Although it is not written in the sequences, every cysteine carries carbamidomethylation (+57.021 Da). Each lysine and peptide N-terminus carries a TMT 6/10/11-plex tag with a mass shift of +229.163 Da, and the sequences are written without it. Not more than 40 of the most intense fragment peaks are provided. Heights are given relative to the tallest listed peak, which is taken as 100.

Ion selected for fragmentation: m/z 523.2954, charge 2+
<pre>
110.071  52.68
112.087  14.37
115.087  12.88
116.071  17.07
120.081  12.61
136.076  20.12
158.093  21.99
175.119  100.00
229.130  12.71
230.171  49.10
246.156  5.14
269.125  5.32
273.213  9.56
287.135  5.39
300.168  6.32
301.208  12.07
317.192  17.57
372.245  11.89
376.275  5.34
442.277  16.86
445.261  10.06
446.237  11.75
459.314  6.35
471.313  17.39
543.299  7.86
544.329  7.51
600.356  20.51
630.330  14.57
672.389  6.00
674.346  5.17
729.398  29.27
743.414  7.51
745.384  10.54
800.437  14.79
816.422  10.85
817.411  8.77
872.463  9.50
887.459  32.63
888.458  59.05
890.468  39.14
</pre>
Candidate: AAVEEAAR (confidence 99%)
Monoisotopic mass: 1044.5767 Da
Matched intensity: 50%
Bonds covered: 7 of 7
Observed mass: 1044.576 Da
Peak assignments: y1 = 175.119, tag ion = 230.171, b5 = 729.398, y1-NH3 = 158.093, b4 = 600.356, y3 = 317.192, b3 = 471.313, b6 = 800.437, immonium R-NH3 = 112.087, y2-NH3 = 229.130, b1 = 301.208, b2 = 372.245, y4 = 446.237, y7 = 745.384, a1 = 273.213, y3-NH3 = 300.168, y6 = 674.346, y2 = 246.156

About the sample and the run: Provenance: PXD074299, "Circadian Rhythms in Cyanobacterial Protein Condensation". The sample material stems from Synechococcus elongatus PCC 7942 = FACHB-805. Sample details: strain: PCC 7942; time: dawn; extract: insoluble pellet fraction. Proteins were subjected to digestion with trypsin. Peptides were fragmented with HCD and the spectra were recorded on Orbitrap Fusion Lumos.